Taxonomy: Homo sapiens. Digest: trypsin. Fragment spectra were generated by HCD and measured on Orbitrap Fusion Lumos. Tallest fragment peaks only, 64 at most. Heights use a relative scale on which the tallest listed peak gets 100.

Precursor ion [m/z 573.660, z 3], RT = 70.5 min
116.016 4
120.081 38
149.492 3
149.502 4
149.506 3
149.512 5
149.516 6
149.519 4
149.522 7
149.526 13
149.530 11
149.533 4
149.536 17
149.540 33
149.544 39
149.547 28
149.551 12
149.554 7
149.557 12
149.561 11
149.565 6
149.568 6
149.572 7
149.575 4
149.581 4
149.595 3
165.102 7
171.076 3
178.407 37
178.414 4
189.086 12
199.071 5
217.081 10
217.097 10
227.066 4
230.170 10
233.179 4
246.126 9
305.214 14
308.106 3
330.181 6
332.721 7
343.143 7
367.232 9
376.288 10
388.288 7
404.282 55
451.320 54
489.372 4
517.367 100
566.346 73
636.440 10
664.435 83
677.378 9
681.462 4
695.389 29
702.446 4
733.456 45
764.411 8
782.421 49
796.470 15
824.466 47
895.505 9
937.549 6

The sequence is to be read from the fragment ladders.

The precursor at m/z 573.660, charge 3+, has a neutral mass of 1717.958 Da.

From the C-terminus, the y series, with water plus one proton (19.018) as its origin:
y1 451.320: +432.302 = K(+304.21)
y2 566.346: +115.026 = D
y3 695.389: +129.043 = E
y4 782.421: +87.032 = S
y5 895.505: +113.084 = L/I
Delta (MH+ - last y): 823.46 = an open gap

b-ion ladder, read starting at the N-terminus, from a single proton (1.007):
b1 404.282: +403.275 = V with the terminal +304.21
b2 517.367: +113.085 = L/I
b3 664.435: +147.068 = F
b4 824.466: +160.031 = C(+57.02)
b5 937.549: +113.083 = L/I

Sequence matched: [TMTpro]-VLFC[Carbamidomethyl]LSEDK[TMTpro] (theoretical mass 1717.957 Da). The steps do not tell L from I, so the letters chosen there are not shown by the ladders.

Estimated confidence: secure, 99%
Fragment ions:
  120.081 F immonium
  189.086 internal SE-CO
  199.071 internal SE-H2O
  217.081 internal SE
  305.214 cleaved tag
  308.106 internal FC[Carbamidomethyl]
  376.288 a1
  404.282 b1
  451.320 y1
  489.372 a2
  517.367 b2
  566.346 y2
  636.440 a3
  664.435 b3
  677.378 y3-H2O
  695.389 y3
  764.411 y4-H2O
  782.421 y4
  796.470 a4
  824.466 b4
  895.505 y5
  937.549 b5